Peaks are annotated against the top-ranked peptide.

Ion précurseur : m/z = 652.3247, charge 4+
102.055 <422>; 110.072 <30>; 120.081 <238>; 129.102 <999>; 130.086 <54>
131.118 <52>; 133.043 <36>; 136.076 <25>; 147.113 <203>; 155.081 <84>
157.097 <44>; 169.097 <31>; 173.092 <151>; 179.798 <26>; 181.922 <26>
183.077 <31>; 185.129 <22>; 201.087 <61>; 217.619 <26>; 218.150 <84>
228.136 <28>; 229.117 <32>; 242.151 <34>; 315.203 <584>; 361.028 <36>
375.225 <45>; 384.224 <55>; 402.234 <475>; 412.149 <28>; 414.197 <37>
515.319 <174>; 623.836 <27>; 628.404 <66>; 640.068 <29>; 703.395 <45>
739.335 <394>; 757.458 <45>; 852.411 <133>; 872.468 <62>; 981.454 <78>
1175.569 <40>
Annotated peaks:
m/z 147.113: y1 +K
m/z 218.150: y2 +A
m/z 315.203: y3 +P
m/z 402.234: y4 +S
m/z 515.319: y5 +I
m/z 628.404: y6 +L
m/z 872.468: y8 +DE
m/z 201.087: b2 +EA
m/z 129.102: y1-H2O
m/z 130.086: y1-NH3
m/z 384.224: y4-H2O
m/z 183.077: b2-H2O
m/z 739.335: b7-H2O
m/z 852.411: b8-H2O
m/z 981.454: b9-H2O
m/z 102.055: a1
m/z 173.092: a2
m/z 169.097: internal-PA
m/z 229.117: internal-VE
m/z 120.081: immonium F
m/z 133.043: immonium C(cam)
Rank 1: EAVERGDLEATKQC(+57.02)FDELISPAK 90%
Modified residues: carbamidomethylation on C14; Chemical formula: C111H180N30O40S; Calculated monoisotopic mass: 2605.2694 Da; Mass error: +0.1 ppm; Organism: Nitrososphaera viennensis; Precursor neutral mass: 2605.270 Da

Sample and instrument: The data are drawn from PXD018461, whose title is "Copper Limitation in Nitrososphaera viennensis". In terms of species, the sample is from Nitrososphaera viennensis EN76. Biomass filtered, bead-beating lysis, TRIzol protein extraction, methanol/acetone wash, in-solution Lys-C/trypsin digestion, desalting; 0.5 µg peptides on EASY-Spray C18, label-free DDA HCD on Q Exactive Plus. Recorded for this sample: strain: EN76; material: cells; treatment: copper limitation (TETA chelator); time: 13 days; extract: TRIzol protein extract. Digest: trypsin. Data were collected on Q Exactive Plus. Where isotope peaks gave a fragment's charge, it was converted to its singly charged m/z.